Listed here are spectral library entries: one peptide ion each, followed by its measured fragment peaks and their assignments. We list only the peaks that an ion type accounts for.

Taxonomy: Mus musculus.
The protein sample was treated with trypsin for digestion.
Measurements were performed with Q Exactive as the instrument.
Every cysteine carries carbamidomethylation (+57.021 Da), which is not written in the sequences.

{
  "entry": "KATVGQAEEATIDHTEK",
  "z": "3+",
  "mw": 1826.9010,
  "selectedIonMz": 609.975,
  "data": [[101.071,31,"immonium Q"],[102.055,100,"immonium E"],[110.072,42,"immonium H"],[129.102,86,"y1-H2O"],[130.087,14,"y1-NH3"],[147.113,31,"y1"],[377.204,17,"y3"],[496.253,25,"y4-H2O"],[514.261,32,"y4"],[585.334,19,"b6"],[629.288,35,"y5"],[656.371,18,"b7"],[742.369,9,"y6"],[785.414,9,"b8"],[843.415,30,"y7"],[914.453,27,"b9"],[1043.491,10,"y9"]]
}
Match probability: 99%

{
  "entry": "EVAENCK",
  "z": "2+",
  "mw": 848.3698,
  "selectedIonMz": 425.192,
  "data": [[102.055,41,"a1"],[129.102,40,"y1-H2O"],[130.087,19,"y1-NH3"],[133.043,13,"immonium C(cam)"],[147.113,25,"y1"],[173.092,27,"internal-AE-CO"],[201.087,22,"internal-AE"],[201.123,100,"a2"],[211.108,12,"b2-H2O"],[229.118,8,"b2"],[247.086,8,"internal-NC-CO"],[275.081,17,"internal-NC"],[282.145,3,"b3-H2O"],[289.132,8,"y2-H2O"],[290.115,7,"y2-NH3"],[307.143,71,"y2"],[315.128,10,"internal-AEN"],[404.160,20,"y3-NH3"],[421.186,50,"y3"],[475.161,6,"internal-AENC"],[532.218,30,"y4-H2O"],[550.230,22,"y4"],[604.238,6,"y5-NH3"],[621.266,59,"y5"]]
}
Match probability: 99%

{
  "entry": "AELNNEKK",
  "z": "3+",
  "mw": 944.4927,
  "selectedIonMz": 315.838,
  "data": [[102.055,97,"immonium E"],[129.102,100,"y1-H2O"],[130.086,28,"y1-NH3"],[147.113,31,"y1"],[173.092,61,"a2"],[201.086,16,"b2"],[257.197,6,"y2-H2O"],[275.208,28,"y2"],[358.136,10,"internal-NNE"],[386.237,11,"y3-H2O"],[404.252,8,"y3"],[501.267,7,"y4-NH3"],[518.294,14,"y4"],[615.310,15,"y5-NH3"],[632.336,30,"y5"]]
}
Match probability: 99%